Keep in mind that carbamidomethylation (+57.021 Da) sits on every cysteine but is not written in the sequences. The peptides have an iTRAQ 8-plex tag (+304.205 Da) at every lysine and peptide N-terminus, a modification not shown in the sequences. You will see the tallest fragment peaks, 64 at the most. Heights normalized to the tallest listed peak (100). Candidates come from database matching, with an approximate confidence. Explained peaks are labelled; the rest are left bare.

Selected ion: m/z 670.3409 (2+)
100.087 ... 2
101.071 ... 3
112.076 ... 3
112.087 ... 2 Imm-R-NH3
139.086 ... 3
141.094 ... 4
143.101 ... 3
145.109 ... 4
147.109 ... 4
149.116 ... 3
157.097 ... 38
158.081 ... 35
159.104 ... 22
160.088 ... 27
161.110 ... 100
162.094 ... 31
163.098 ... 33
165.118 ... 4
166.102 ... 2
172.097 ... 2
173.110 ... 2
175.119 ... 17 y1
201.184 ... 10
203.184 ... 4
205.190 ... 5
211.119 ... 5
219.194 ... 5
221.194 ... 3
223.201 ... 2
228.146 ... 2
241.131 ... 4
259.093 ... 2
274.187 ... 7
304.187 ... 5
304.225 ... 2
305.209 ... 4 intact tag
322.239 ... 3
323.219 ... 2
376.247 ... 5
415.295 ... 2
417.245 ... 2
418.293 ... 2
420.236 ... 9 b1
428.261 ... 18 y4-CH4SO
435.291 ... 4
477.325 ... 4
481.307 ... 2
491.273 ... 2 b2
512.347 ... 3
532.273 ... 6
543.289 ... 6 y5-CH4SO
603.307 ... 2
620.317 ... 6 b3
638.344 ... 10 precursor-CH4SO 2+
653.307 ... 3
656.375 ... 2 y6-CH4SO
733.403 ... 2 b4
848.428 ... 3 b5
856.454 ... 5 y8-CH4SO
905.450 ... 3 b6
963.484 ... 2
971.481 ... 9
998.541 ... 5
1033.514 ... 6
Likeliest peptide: DAEIDGLM(+15.99)R (90%)
Calculated monoisotopic mass: 1338.6756 Da
Mass error: -6.2 ppm
Share of listed intensity explained: 17%
Protein: Aspartokinase (PHATRDRAFT_47956, B7G5H9)
Residues: 434-442
Observed mass: 1338.667 Da

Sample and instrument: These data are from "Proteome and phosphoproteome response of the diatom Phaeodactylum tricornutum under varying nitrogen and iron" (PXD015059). The origin of the sample is Phaeodactylum tricornutum. Recorded for this sample: material: cells. Digestion of the proteins employed trypsin. MS/MS acquired on LTQ Orbitrap Velos.